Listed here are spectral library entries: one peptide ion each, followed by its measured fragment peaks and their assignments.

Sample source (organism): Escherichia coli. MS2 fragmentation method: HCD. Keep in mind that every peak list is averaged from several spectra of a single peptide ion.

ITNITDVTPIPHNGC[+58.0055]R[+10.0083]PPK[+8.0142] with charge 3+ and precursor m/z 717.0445
90.095, 17.6
92.564, 5.4
101.071, 6.1
110.071, 32.6 immonium H
120.081, 7.1
129.066, 8.9
129.102, 13.2
136.075, 8.5
137.116, 23.5 y1-H2O
141.102, 6.0
142.122, 23.6
152.107, 5.6
155.081, 3.3
155.117, 9.6
155.126, 3.3 y1
156.076, 4.5
162.102, 3.4
166.061, 14.5
169.133, 4.8
171.076, 7.6
171.112, 8.6
173.128, 11.7
175.118, 4.7 y3^2
183.112, 18.3
183.149, 29.2
186.087, 6.9
187.107, 11.3
187.144, 30.2 a2
189.087, 4.1
197.128, 30.8 b2-H2O
198.087, 9.0
199.071, 3.4
199.107, 9.8
200.139, 53.8
201.123, 14.5
207.123, 14.1
215.102, 7.3
215.138, 23.2 b2
216.097, 38.5
217.081, 23.1
226.082, 4.7
228.133, 16.7
235.118, 50.6
252.179, 8.8 y2
253.092, 5.7
253.129, 6.2
270.144, 4.0
284.160, 7.4
294.144, 4.7
298.139, 7.6
311.170, 43.0 b3-H2O
312.155, 8.5 b3-NH3
312.191, 6.6 internal-TPI
314.133, 3.4
330.165, 6.1 y5-NH3^2
330.184, 4.1
331.221, 4.6 y3-H2O
349.231, 25.3 y3
350.145, 10.3
369.176, 4.6
384.168, 16.6
395.191, 7.9
399.186, 10.6
412.218, 4.5
413.202, 7.4 internal-DVTP
414.270, 6.5
417.197, 14.7 internal-TDVT
444.208, 4.8 internal-NITD
466.239, 16.1
473.214, 3.6
483.736, 8.6
492.742, 27.1 y8^2
496.239, 7.1
497.734, 10.3
499.194, 13.2 internal-NGC[+58.0055]R[+10.0083]
514.249, 6.3
532.263, 10.0
540.767, 6.8
541.268, 52.7 y9^2
596.283, 11.2
646.336, 7.4 y11^2
688.286, 3.9
696.859, 4.8 y12^2
711.309, 9.3
714.370, 9.3
731.390, 10.5
732.392, 100.0
784.385, 3.4
801.413, 5.6
829.405, 17.6
846.418, 10.4
847.419, 95.0 y7
945.419, 7.9
984.477, 12.4 y8
1063.520, 15.8
1080.525, 8.5
1081.529, 74.2 y9
1273.648, 4.7
1291.665, 28.3 y11
1392.705, 4.1 y12
Certainty: almost certain, 99%

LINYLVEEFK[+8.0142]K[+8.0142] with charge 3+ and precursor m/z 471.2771
90.095, 52.5
91.054, 7.1
92.564, 5.0
102.055, 6.6 immonium E
107.049, 2.5
108.118, 2.3
119.049, 3.3
120.081, 21.0 immonium F
136.075, 67.3 immonium Y
136.113, 2.6
137.103, 9.0
137.116, 100.0 y1-H2O
141.102, 1.7
146.060, 14.0
155.126, 10.4 y1
183.112, 4.2
185.164, 10.7
188.070, 5.9
191.081, 5.5
199.180, 42.7 a2
200.139, 1.5
201.123, 7.6
205.097, 2.6
211.107, 2.9
213.159, 7.9
216.065, 2.3
226.118, 6.2
227.175, 11.8 b2
228.134, 12.9
229.118, 15.0
231.097, 4.3
231.112, 1.9
233.091, 14.1
239.163, 2.4
241.081, 3.9
249.123, 3.2
249.159, 9.1
250.118, 47.0
259.092, 12.5
261.086, 4.1
273.225, 5.0 y2-H2O
277.154, 4.8
278.112, 11.5
284.184, 21.2
291.235, 17.3 y2
341.217, 12.3 b3
342.201, 2.7 internal-LVE
346.175, 4.7
358.160, 10.2 internal-VEE
373.186, 3.0
374.169, 3.6
392.200, 4.6
406.159, 2.9 internal-EEF
438.303, 12.9 y3
459.258, 2.7
476.286, 2.4
549.335, 4.7 y4-H2O
567.346, 6.1 y4
678.376, 4.5 y5-H2O
696.388, 10.4 y5
795.455, 12.0 y6
908.540, 6.5 y7
Certainty: almost certain, 99%

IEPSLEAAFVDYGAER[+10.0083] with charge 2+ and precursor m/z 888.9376
90.095, 21.8
91.054, 12.7
101.071, 20.8
102.055, 18.7 immonium E
103.054, 6.3
110.071, 39.7
115.087, 6.1
120.081, 83.6 immonium F
120.095, 6.4
127.086, 6.1
129.066, 10.0
129.102, 29.7
130.065, 8.6
136.075, 66.7 immonium Y
137.116, 21.5
141.102, 12.4
143.117, 5.6
147.112, 6.5
152.107, 7.6
155.081, 9.4
155.127, 6.6
157.097, 27.7
159.076, 5.6
159.091, 14.2
167.081, 41.0
167.092, 8.1
167.103, 7.9
169.097, 19.2
169.133, 16.7
171.112, 6.2
173.092, 10.8
173.128, 19.8
175.118, 11.6
181.097, 10.7
183.076, 6.3
183.112, 9.0
183.149, 7.0
185.092, 44.3
185.127, 49.2 y1
185.164, 9.7
187.107, 9.7
187.144, 12.3
197.128, 18.1
197.164, 8.7
199.107, 8.6
201.123, 22.4
207.112, 5.8
209.092, 7.0
211.143, 5.8
212.102, 5.8
213.086, 5.7
213.159, 6.9
215.102, 5.9
215.138, 38.7 a2
216.097, 7.1
217.096, 9.6
219.148, 7.3
223.107, 5.7
226.118, 8.3
227.102, 9.4
228.133, 6.8
229.118, 9.0
235.107, 5.6
240.097, 5.9 internal-GAE-H2O
243.133, 32.6 b2
244.092, 7.9
251.102, 6.3
257.139, 5.8
258.108, 7.4 internal-GAE
268.164, 9.3
272.123, 7.0 internal-EAA
280.165, 30.6 internal-PSL-H2O
284.123, 6.0
285.134, 7.4
292.128, 8.6 internal-YGA
296.123, 7.6
298.139, 5.6
298.175, 18.5 internal-PSL
314.169, 13.1 y2
330.165, 11.9 internal-SLE
362.169, 8.4 internal-FVD
381.212, 11.6
399.222, 7.6
409.207, 8.4 b4-H2O
442.227, 10.2 y4
452.249, 6.2
498.254, 9.0 internal-PSLEA
587.268, 7.4
604.289, 6.1
605.290, 100.0 y5
720.317, 19.6 y6
819.385, 20.2 y7
966.453, 34.1 y8
1037.490, 32.4 y9
1092.571, 10.9
1108.526, 36.1 y10
1237.569, 19.9 y11
1351.654, 6.3
1437.685, 7.5 y13
1535.738, 5.7
Certainty: almost certain, 99%

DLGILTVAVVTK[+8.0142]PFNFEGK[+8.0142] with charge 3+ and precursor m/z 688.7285
90.095, 49.1
91.054, 6.4
92.564, 6.5
101.071, 11.1
102.055, 11.4 immonium E
103.054, 6.2
110.071, 19.1
120.081, 68.7 immonium F
129.102, 42.1
130.065, 9.1
136.075, 34.4
137.103, 11.4
137.116, 70.2 y1-H2O
138.091, 9.5
141.102, 24.3
142.122, 6.4
143.118, 62.2
152.107, 5.8
155.081, 6.4
155.117, 6.7
155.127, 12.3 y1
156.102, 17.6
157.097, 6.5
157.133, 5.6
159.091, 17.4
167.092, 6.0
169.097, 6.2
169.133, 6.5
171.149, 6.2
173.128, 38.6
175.118, 17.4
183.112, 27.4
183.149, 18.5
184.096, 7.6
185.127, 13.4
185.164, 7.6
187.107, 5.3
187.144, 17.6
194.137, 6.7 y2-H2O
197.128, 28.3
199.144, 5.6
199.180, 7.6
200.139, 5.4
202.126, 31.2
211.143, 21.9
212.148, 27.7 y2
215.138, 27.5
217.133, 10.1
225.159, 9.6
226.118, 6.0
227.175, 5.4
228.133, 6.5
229.118, 100.0 b2
231.149, 5.5
238.163, 21.4
245.128, 12.0
254.149, 10.1 internal-TVA-H2O
272.160, 37.2 internal-TVA
282.180, 5.6
286.139, 82.5 b3
288.202, 10.5
296.196, 28.6 internal-LTV-H2O
314.207, 8.0 internal-LTV
323.180, 10.9 y3-H2O
324.228, 13.8
341.190, 7.6 y3
343.233, 6.2
353.217, 16.7
359.171, 27.2 internal-PFN
367.233, 19.8
372.231, 6.4
391.160, 5.6 internal-NFE
399.223, 6.4 b4
423.296, 8.1
466.301, 8.7
478.245, 9.9
488.258, 11.1 y4
506.239, 12.0 internal-PFNF
549.349, 10.8
602.300, 15.8 y5
625.280, 6.3
635.281, 12.5 internal-PFNFE
749.368, 6.1 y6
751.411, 6.6
755.365, 7.2
779.347, 8.8
797.364, 8.4
828.411, 8.1 y7-H2O
829.399, 8.3 y7-NH3
846.422, 87.4 y7
866.430, 7.2
882.454, 7.0
910.447, 11.5
981.523, 5.7
982.529, 16.0 y8
1009.519, 5.4
1083.577, 20.8 y9
1182.646, 17.0 y10
1281.712, 7.0 y11
1352.750, 7.7 y12
Certainty: almost certain, 99%